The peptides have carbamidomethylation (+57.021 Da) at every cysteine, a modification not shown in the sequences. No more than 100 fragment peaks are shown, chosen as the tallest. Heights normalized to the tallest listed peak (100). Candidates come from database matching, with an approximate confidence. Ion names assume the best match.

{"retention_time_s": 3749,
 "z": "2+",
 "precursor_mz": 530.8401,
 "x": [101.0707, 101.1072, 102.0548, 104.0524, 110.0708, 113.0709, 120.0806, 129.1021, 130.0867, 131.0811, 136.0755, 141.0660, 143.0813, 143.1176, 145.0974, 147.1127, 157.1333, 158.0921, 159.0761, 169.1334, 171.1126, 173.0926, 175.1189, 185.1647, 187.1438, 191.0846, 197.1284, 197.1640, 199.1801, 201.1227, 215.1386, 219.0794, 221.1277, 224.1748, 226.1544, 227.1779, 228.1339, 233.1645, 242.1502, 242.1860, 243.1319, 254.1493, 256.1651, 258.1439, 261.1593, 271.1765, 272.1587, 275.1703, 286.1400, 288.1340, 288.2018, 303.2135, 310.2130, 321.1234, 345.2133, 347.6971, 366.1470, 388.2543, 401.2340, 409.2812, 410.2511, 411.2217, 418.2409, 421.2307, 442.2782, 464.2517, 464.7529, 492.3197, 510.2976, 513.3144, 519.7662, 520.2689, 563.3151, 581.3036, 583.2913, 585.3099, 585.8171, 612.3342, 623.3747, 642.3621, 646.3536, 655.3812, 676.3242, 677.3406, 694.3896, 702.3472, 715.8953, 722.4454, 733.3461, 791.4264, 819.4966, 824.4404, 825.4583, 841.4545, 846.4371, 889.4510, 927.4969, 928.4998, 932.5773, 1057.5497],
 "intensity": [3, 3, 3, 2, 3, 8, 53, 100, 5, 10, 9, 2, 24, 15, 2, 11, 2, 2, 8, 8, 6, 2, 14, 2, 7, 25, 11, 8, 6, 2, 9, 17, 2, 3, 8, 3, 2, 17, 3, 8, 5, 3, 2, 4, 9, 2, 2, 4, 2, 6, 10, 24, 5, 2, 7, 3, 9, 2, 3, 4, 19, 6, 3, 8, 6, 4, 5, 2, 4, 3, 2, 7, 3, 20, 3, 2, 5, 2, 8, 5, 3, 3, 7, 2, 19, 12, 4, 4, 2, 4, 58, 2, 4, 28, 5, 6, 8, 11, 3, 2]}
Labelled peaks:
- 147.1127: y1
- 411.2217: y3
- 510.2976: y4
- 623.3747: y5
- 722.4454: y6
- 819.4966: y7
- 410.2511: y7^2+
- 932.5773: y8
- 242.1860: b2
- 129.1021: y1-H2O
- 130.0867: y1-NH3
- 224.1748: b2-H2O
- 101.1072: a1
- 136.0755: imm. Y
Top candidate: KIPVIVTYK, near certain, 99%
Mods: none | Formula: C52H89N11O12 | Calculated monoisotopic mass: 1059.6692 Da | Measured neutral mass: 1059.666 Da | Order taken from the database: T7-Y8

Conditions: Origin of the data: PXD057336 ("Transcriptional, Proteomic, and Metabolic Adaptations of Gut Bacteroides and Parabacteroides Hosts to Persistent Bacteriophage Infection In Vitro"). The protease used was trypsin. Instrument: Orbitrap Exploris 480, HCD.